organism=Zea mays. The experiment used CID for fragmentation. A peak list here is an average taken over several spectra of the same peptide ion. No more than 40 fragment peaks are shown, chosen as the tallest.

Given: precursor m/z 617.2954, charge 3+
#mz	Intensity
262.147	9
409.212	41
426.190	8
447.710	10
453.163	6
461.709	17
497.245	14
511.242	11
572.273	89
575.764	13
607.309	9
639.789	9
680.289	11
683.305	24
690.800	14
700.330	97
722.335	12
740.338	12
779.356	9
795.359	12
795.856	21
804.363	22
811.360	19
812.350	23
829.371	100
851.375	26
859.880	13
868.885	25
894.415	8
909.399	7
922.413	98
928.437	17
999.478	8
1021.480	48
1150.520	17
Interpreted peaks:
- y2, 262.147
- y3, 409.212
- y4, 572.273
- y5, 700.330
- y6, 829.371
- y7, 928.437
- y8, 999.478
- y11^2, 690.800
- y12^2, 740.338
- y13^2, 804.363
- y14^2, 868.885
- b5, 607.309
- b6, 722.335
- b7, 851.375
- b7^2, 426.190
- b8, 922.413
- b8^2, 461.709
- b9, 1021.480
- b9^2, 511.242
- b10, 1150.520
- b10^2, 575.764
- b11^2, 639.789
- y5-NH3, 683.305
- y6-H2O, 811.360
- y6-NH3, 812.350
- y13-H2O^2, 795.359
- y13-NH3^2, 795.856
- y14-H2O^2, 859.880
- a8, 894.415
- int. HDEA, 453.163
Likeliest peptide: LEQVHDEAVEQYFSR
Confidence: 0.99
PTMs: none; Explained intensity: 94%; Backbone bonds with an ion: 13 of 14; Order not shown by the fragments: S14-R15